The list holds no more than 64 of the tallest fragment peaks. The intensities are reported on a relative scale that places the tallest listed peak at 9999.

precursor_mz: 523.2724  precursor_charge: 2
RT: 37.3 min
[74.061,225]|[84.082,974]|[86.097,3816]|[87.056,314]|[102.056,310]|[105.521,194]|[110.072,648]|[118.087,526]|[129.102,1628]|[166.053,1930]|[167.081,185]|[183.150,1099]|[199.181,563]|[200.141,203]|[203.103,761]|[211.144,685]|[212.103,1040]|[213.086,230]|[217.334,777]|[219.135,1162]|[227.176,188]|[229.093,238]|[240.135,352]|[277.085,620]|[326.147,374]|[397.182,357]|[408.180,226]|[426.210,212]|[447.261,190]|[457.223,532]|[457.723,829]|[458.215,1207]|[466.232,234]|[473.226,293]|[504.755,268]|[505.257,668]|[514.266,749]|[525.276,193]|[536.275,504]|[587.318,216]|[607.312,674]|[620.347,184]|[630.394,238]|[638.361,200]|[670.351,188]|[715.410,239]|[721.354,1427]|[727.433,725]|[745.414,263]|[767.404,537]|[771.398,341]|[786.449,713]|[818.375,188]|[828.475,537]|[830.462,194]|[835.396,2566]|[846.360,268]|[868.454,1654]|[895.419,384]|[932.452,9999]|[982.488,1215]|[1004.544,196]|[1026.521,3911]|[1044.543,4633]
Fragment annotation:
84.08 Imm-K-NH3
86.10 Imm-L/I
87.06 Imm-N
102.06 Imm-E
166.05 y1
183.15 a2
200.14 AK internal
211.14 b2
212.10 PN internal
229.09 NN internal
277.09 y2-H2O
326.15 PNN internal
397.18 PNNA internal
408.18 y3
457.72 y8-H2O 2+
458.22 y8-NH3 2+
514.27 precursor-H2O 2+
525.28 PNNAK internal
536.28 y4
607.31 y5
620.35 b6-H2O
638.36 b6
721.35 y6
771.40 y7-CH4SO
818.38 y7-NH3
835.40 y7
868.45 y8-CH4SO
932.45 y8
First choice: LPNNAKLEM(+15.99) [0.99]
Modified residues: oxidation on M9
Molecular formula: C44H76N12O15S
Calculated mass: 1044.5274 Da
Explained intensity: 58%
Bonds covered: 7 of 8
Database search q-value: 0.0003
Species: Homo sapiens
Residues whose order the peaks leave open: L7-E8

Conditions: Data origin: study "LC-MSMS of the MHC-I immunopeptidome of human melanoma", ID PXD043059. Species: Homo sapiens. Recorded for this sample: extract: MHC class I immunoprecipitated peptides. No protease digestion was performed before the peptides were measured. Spectrometer: orbitrap.